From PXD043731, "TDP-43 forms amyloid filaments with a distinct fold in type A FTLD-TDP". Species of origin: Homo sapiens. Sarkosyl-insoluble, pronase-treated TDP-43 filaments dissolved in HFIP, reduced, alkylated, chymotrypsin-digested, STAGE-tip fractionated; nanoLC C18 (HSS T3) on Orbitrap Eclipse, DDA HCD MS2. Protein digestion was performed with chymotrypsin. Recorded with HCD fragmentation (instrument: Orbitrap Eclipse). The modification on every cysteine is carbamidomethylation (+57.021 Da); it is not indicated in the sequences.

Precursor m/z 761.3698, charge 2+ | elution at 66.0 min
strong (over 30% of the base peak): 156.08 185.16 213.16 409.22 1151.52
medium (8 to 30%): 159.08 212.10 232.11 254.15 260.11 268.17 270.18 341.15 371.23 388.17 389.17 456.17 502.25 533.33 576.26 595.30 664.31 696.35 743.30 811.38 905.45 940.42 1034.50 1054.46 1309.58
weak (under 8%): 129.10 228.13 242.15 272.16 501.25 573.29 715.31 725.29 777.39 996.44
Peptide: VLGTPNEDTWPGVH
Confidence in the match: very high
PTMs: none
Formula: C68H100N18O22
Theoretical neutral mass: 1520.7260 Da
Precursor error: -0.6 ppm
Bonds covered: 10 of 13
Protein: Cyclin-dependent kinase 14 (CDK14, O94921)
Taxon: Homo sapiens
Precursor neutral mass: 1520.725 Da
Cleavage: one end was not made by the enzyme
Order not fixed by the main ion series: V1-L2, P11-V13
Peak identities:
156.08	y1
159.08	internal GT
185.16	a2
212.10	internal PN
213.16	b2
254.15	internal PGV
270.18	b3
272.16	internal LGT
341.15	internal PNE
371.23	b4
409.22	y4
456.17	internal PNED
576.26	y10^2
595.30	y5
696.35	y6
743.30	internal PNEDTW
811.38	y7
940.42	y8
1054.46	y9
1151.52	y10
1309.58	y12